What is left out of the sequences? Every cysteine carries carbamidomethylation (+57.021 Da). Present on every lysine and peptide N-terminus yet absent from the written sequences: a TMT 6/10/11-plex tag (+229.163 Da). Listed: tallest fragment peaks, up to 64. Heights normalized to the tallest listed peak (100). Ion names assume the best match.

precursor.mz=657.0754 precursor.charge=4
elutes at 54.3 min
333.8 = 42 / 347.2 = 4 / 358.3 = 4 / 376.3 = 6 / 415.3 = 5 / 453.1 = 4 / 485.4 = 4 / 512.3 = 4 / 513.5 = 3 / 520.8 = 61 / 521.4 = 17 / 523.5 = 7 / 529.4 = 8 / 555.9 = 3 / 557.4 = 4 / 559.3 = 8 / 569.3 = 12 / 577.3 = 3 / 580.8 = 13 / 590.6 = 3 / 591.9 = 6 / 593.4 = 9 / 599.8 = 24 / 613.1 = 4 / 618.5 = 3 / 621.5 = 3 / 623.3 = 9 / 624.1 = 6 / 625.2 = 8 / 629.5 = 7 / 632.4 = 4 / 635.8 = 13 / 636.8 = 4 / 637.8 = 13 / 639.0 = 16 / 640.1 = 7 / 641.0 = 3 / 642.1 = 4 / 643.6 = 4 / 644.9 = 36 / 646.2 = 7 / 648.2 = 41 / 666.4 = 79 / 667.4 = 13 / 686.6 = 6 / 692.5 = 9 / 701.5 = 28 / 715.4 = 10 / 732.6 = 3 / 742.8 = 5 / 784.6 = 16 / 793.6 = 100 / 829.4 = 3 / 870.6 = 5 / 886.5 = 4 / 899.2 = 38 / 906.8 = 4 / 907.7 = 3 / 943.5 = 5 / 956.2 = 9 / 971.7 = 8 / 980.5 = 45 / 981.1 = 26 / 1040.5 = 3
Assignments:
333.8: y6 2+
512.3: y4
520.8: y10 2+
529.4: b14 3+
569.3: y5
613.1: y12 2+
637.8: y19 3+
666.4: y6
667.4: y6 isotope
692.5: b12-H2O 2+
701.5: b12 2+
715.4: b5
784.6: b14-H2O 2+ or a6
793.6: b14 2+
829.4: y7
886.5: y8
899.2: b17 2+
943.5: y9
956.2: y19 2+
980.5: b18 2+
1040.5: y10
Candidate: HGGSFPGGR[+28.0313]FGSPSPGGYPGSYSR, probability 85%
Modified residues: dimethylation on R9
Chemical formula: C115[13C]4H170N33[15N]O34
Error: +0.1 ppm
Intensity explained: 58%
Bond coverage: 9 of 23
Source protein: M-phase-specific PLK1-interacting protein (MPLKIP, Q8TAP9)
Protein positions: 69-92
Taxon: Homo sapiens
Observed mass: 2624.272 Da

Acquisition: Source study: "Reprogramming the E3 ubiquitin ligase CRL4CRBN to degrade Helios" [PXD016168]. The origin of the sample is Homo sapiens. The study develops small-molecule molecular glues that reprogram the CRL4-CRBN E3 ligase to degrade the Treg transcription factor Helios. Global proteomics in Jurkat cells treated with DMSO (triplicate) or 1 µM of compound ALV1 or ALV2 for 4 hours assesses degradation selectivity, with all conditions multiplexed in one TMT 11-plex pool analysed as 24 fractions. The digesting enzyme was trypsin. The instrument was Orbitrap Fusion Lumos, and the fragmentation method was CID. Fragment m/z values are accurate only to about 0.5.